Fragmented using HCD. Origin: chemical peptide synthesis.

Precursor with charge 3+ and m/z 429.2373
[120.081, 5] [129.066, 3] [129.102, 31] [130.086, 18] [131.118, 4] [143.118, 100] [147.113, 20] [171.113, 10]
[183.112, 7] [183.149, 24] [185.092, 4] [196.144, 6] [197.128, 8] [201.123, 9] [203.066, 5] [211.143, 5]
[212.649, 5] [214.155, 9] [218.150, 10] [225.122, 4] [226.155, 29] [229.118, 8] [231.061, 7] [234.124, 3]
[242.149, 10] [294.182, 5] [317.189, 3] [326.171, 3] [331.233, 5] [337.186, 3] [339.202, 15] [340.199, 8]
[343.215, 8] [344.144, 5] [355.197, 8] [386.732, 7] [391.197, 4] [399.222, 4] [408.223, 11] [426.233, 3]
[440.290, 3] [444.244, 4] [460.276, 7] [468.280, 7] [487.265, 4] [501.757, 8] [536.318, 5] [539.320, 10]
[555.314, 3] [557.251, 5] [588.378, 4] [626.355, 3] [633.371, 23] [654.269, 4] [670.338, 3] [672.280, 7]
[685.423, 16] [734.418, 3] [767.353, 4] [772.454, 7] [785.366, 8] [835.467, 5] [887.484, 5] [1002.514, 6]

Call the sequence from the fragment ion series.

A neutral mass of 1284.690 Da follows from the precursor at m/z 429.2373 with charge 3+.

y ladder from the C-terminus, baseline water + proton = 19.018:
y1 147.113: +128.095 = K
y2 218.150: +71.037 = A
y3 331.233: +113.083 = L/I
y4 460.276: +129.043 = E
y6 685.423: +225.147 = a mass that would fit K + P
y7 772.454: +87.031 = S
y8 887.484: +115.030 = D
y9 1002.514: +115.030 = D
Last y ion to whole peptide (MH+): 283.18 = a stretch of undetermined residues

b ladder, starting at 1.007 for a proton, read from the N-terminus:
b2 171.113: +170.106 = a mass that would fit A + V, or G + L/I
b4 399.222: +228.109 = a mass that would fit D + L/I, or E + V, or M + P

Across the two ladders, b 171.113 to the complement of y 1002.514: 113.08 = L/I

What the steps support is {170.106}LDDS{225.147}ELAK; they leave the rest open. Each L may be isoleucine.

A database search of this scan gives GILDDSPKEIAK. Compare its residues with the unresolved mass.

- GI: calculated 170.106, observed 170.106
- PK: calculated 225.148, observed 225.147
Whole peptide: calculated 1284.693 Da, measured 1284.690.

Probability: 0.99
Labelled peaks: 143.118 -> a2, 129.102 -> y1-18, 226.155 -> internal PK, 147.113 -> y1, 130.086 -> y1-17, 685.423 -> y6, 171.113 -> b2, 218.150 -> y2, 539.320 -> internal PKEIA, 201.123 -> y2-17, 229.118 -> internal LD, 501.757 -> y9^2, 343.215 -> y6^2, 355.197 -> internal PKE, 468.280 -> internal PKEI, 460.276 -> y4, 386.732 -> y7^2, 231.061 -> internal DD, 772.454 -> y7, 1002.514 -> y9, 344.144 -> internal LDD, 887.484 -> y8, 331.233 -> y3, 203.066 -> internal DS, 444.244 -> y8^2, 185.092 -> internal SP, 399.222 -> b4, 337.186 -> internal PKE-18